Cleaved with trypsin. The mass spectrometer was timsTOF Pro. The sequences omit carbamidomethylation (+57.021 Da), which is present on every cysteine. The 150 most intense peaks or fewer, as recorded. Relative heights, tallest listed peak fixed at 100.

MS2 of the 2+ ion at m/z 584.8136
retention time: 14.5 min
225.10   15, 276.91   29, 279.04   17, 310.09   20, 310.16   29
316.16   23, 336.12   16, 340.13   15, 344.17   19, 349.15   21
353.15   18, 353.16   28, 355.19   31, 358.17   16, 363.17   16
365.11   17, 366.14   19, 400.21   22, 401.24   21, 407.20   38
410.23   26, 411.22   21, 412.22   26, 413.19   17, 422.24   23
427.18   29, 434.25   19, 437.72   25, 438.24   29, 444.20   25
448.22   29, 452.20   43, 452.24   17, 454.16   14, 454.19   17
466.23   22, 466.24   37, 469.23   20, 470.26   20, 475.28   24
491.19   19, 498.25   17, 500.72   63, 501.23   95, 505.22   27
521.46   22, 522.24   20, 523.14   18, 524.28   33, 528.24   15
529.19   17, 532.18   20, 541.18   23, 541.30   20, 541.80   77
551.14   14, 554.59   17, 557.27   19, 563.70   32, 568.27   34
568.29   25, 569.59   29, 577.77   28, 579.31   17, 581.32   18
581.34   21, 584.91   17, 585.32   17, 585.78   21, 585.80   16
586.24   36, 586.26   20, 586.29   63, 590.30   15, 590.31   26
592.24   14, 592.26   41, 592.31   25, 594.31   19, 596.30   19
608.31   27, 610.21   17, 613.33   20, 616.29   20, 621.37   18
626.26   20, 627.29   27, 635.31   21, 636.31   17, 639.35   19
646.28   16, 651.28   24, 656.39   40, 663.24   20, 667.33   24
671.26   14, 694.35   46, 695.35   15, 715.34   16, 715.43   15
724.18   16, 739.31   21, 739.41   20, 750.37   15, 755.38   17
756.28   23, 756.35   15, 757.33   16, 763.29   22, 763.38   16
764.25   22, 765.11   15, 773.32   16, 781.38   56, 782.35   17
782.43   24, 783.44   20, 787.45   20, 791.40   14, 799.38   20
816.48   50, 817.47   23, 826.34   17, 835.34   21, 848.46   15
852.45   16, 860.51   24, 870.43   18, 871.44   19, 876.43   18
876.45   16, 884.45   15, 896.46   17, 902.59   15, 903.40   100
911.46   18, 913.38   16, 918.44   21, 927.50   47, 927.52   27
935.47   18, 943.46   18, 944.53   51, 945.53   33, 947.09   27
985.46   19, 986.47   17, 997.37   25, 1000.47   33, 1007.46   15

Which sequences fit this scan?
SHQLLDSLQK
Confidence in the match: very strong, 99%

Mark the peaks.
475.28 (y4); 590.31 (y5); 816.48 (y7); 944.53 (y8); 541.30 (y9++); 225.10 (b2); 353.16 (b3); 466.24 (b4); 579.31 (b5); 694.35 (b6); 781.38 (b7); 927.52 (y8-NH3); 336.12 (b3-NH3); 448.22 (b4-H2O); 763.38 (b7-H2O); 876.45 (b8-H2O); 438.24 (a4); 945.53 (y8 isotope)

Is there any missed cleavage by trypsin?
None were missed.

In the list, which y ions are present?
y4, y5, y7, y8 and y9.